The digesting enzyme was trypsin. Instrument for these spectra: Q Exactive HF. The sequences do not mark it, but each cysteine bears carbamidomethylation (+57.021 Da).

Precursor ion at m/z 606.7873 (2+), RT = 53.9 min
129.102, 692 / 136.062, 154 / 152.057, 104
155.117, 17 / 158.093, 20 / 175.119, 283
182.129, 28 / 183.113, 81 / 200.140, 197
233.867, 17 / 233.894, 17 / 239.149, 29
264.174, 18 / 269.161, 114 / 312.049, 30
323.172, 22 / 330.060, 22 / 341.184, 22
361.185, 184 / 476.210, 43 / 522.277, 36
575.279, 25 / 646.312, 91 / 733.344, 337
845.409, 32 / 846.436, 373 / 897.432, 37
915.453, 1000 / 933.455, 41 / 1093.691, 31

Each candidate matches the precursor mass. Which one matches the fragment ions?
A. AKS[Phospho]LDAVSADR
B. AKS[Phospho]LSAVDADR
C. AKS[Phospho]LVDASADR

Candidate B: AKS[Phospho]LSAVDADR.

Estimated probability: 0.99
Fragment annotation:
158.093  y1-NH3
175.119  y1
182.129  b2-H2O
183.113  b2-NH3
200.140  b2
269.161  b3-H3PO4
361.185  y3
476.210  y4
522.277  y10-H3PO4 2+
575.279  y5
646.312  y6
733.344  y7
846.436  y8
915.453  y9-H3PO4